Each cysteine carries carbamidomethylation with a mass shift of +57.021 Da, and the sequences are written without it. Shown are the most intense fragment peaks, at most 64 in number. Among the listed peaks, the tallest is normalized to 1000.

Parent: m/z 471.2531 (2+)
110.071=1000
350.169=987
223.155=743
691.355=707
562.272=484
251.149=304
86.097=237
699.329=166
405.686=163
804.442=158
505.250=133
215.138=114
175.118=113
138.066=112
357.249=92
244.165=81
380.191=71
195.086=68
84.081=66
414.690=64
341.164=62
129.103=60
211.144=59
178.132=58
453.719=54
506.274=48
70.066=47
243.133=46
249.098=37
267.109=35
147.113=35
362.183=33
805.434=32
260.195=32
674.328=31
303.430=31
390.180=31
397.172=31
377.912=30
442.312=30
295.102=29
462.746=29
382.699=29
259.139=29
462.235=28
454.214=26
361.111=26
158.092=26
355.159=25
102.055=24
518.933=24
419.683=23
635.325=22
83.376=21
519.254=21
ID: HIGQVMTR (99%)
Modified residues: none; Monoisotopic mass: 940.4913 Da; Error: +0.4 ppm; Share of listed intensity explained: 48%; Bonds covered: 4 of 7; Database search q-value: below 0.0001; Organism: Bacillus atrophaeus
Explained peaks: 175.118 (y1) | 506.274 (y4) | 691.355 (y6) | 804.442 (y7) | 251.149 (b2) | 158.092 (y1-NH3) | 259.139 (y2-NH3) | 390.180 (y3-NH3) | 674.328 (y6-NH3) | 223.155 (a2) | 86.097 (imm(L/I)) | 110.071 (imm(H))
Probable co-eluting peptide: LEHGGWSR, 2+, precursor 471.23. Ions: 243.133 (b2) | 380.191 (b3) | 505.250 (y4) | 562.272 (y5) | 699.329 (y6)

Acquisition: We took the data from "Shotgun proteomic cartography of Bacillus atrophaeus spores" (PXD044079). Origin (species): Bacillus atrophaeus ATCC 9372. The sample: strain: ATCC 9372; material: spores; extract: SDS-PAGE single band, trypsin digest. The peptides result from digestion with trypsin. The measurements were made on Q Exactive HF.